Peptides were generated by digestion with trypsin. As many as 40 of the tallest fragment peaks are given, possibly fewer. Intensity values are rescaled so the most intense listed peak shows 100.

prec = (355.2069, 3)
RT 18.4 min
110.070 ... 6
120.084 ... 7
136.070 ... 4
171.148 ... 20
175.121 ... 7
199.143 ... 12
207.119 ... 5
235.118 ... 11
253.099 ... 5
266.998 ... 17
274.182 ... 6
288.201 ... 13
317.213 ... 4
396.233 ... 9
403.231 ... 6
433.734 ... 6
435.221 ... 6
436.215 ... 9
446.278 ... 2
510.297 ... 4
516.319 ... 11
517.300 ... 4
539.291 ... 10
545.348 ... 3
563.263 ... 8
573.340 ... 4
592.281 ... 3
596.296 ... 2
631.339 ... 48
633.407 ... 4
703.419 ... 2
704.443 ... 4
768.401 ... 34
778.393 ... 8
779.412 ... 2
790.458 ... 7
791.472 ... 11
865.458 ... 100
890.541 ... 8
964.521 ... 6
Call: VVFLGNMKR [0.35]; or other [0.65]
Observed mass: 1062.599 Da
Ions assigned: 865.46 y7; 171.15 a2; 199.14 b2; 516.32 b5; 175.12 y1; 964.52 y8